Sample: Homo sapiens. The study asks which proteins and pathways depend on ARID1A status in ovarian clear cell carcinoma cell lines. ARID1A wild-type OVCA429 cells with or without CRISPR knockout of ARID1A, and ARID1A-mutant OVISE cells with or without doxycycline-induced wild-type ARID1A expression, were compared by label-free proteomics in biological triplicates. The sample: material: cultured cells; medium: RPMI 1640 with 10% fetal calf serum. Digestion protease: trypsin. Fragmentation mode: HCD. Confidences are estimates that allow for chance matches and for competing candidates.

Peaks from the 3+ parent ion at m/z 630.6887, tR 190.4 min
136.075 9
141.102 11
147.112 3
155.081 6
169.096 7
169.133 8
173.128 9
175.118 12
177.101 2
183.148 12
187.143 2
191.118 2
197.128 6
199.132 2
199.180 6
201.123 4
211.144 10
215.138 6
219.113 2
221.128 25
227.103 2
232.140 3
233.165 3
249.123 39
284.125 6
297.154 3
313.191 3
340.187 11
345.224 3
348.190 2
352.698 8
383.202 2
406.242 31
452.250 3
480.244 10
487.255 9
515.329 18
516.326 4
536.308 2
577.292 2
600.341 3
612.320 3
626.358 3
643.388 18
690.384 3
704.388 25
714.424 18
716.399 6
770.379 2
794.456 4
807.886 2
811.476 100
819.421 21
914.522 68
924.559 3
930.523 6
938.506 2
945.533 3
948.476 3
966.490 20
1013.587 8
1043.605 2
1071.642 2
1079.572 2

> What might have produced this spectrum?
GPEPVPLEFIPAQGLLGR (0.99)

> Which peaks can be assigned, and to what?
y1 175.118; y2 232.140; y3 345.224; y5 515.329; y6 643.388; y7 714.424; y8 811.476; y8++ 406.242; y9 924.559; b2 155.081; b3 284.125; b5 480.244; b6 577.292; b7 690.384; b8 819.421; b9 966.490; b10 1079.572; y6-NH3 626.358; y8-NH3 794.456; b9-H2O 948.476; a5 452.250; internal-PA-CO 141.102; internal-PA 169.096; internal-PV-CO 169.133; internal-PL-CO 183.148; internal-PV 197.128; internal-PL 211.144; internal-PE 227.103; internal-PAQ 297.154; internal-PLE 340.187; internal-PLEF 487.255; internal-PVPLE 536.308; internal-PLEFI 600.341
Apparently also in the isolation window: TFVPIPVWFR/2 at m/z 631.36, with b2 249.123; b3 348.190; y5 704.388; y7 914.522; y8 1013.587